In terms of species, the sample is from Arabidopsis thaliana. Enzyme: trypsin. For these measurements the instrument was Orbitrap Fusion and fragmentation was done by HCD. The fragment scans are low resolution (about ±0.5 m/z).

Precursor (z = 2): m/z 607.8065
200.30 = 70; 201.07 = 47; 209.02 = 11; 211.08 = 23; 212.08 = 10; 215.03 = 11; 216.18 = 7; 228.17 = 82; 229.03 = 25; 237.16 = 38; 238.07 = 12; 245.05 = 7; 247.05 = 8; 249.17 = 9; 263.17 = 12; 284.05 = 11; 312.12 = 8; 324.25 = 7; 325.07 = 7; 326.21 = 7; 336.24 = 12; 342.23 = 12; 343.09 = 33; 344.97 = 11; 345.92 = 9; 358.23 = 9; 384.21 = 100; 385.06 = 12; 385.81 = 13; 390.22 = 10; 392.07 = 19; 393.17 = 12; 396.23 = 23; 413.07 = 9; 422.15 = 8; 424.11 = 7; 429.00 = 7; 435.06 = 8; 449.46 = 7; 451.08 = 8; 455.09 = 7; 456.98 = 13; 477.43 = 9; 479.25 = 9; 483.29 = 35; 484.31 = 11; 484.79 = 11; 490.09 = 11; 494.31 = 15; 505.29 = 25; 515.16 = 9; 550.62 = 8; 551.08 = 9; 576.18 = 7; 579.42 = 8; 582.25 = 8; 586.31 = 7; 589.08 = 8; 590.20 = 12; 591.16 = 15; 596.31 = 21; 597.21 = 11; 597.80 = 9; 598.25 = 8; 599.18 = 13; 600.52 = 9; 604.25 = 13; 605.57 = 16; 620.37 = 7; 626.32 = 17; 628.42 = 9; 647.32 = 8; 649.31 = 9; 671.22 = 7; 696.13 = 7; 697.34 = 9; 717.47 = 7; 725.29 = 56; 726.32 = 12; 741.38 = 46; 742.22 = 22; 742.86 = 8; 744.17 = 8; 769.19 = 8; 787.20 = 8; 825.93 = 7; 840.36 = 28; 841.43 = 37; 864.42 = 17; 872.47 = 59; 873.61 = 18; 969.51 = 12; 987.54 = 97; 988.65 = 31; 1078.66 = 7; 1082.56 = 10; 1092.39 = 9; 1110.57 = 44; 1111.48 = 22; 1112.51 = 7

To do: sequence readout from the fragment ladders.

The precursor has m/z 607.8065 and charge 2+, which gives a neutral mass of 1213.598 Da.

y series, read from the C-terminus, starting from water plus a proton (19.018):
y2 247.05: +228.03 = a gap that may be D + L/I, or E + V, or M + P, or N + N (this step gives no order)
y3 384.21: +137.16 = H
y4 483.29: +99.08 = V
y5 596.31: +113.02 = L/I
y6 725.29: +128.98 = E
y7 872.47: +147.18 = F
y8 987.54: +115.07 = D
The last y ion falls 227.07 short of MH+, which corresponds to a gap that may be A + R, or K/Q + V, or L/I + N (this step gives no order)

Stepping through the b ions from the N-terminus, beginning from a proton (1.007):
b2 228.17: +227.16 = a gap that may be A + R, or K/Q + V, or L/I + N (this step gives no order)
b3 343.09: +114.92 = D

These steps get as far as <227.16>DFELVH<228.03>, leaving the gaps open. L stands for leucine or isoleucine, which have the same mass.

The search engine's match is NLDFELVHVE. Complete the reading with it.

227.16 Da is NL, whose residues add up to 227.127.
228.03 Da is VE, whose residues add up to 228.111.
Calculated mass 1213.598 Da; observed 1213.598 Da.

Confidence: 99%
Ions assigned: 200.30 (a2), 211.08 (b2-NH3), 228.17 (b2), 247.05 (y2), 326.21 (b3-NH3), 343.09 (b3), 384.21 (y3), 385.06 (y3 isotope), 483.29 (y4), 484.31 (y4 isotope), 494.31 (y8++), 596.31 (y5), 597.21 (y5 isotope), 725.29 (y6), 726.32 (y6 isotope), 872.47 (y7), 873.61 (y7 isotope), 969.51 (y8-H2O), 987.54 (y8), 988.65 (y8 isotope), 1082.56 (y9-H2O)